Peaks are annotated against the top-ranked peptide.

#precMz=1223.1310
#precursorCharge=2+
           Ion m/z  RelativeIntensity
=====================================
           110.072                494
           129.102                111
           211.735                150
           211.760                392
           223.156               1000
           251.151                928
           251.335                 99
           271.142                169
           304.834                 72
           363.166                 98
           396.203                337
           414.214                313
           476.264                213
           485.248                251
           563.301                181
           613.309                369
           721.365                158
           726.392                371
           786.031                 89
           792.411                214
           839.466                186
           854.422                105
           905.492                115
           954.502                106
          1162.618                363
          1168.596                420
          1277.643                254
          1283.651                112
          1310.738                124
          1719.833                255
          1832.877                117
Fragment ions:
476.264: y_4
563.301: y_5
721.365: y_7
792.411: y_8
905.492: y_9
1162.618: y_12
1277.643: y_13
1719.833: y_17
251.151: b_2
414.214: b_3
485.248: b_4
613.309: b_5
726.392: b_6
839.466: b_7
954.502: b_8
1168.596: b_10
1283.651: b_11
129.102: y_1-H2O
396.203: b_3-H2O
854.422: b_16-NH3^2+
223.156: a_2
363.166: int(YAQ)
110.072: imm. H
Candidate sequences:
* HIYAQIIDDVN[Deamidated]GVTLASASTLDK [98%]
Calculated monoisotopic mass: 2444.2435 Da; Mass error: +1.6 ppm; Bond coverage: 14 of 22; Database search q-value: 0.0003; Source protein: Large ribosomal subunit protein uL18 (rplR, P46899); Protein positions: 39-61; Taxon: Bacillus subtilis; Precursor neutral mass: 2444.247 Da

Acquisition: The sample is from Bacillus subtilis subsp. subtilis str. 168. Conditions of this sample: strain: 168. The proteins underwent trypsin digestion. Which instrument? Q Exactive.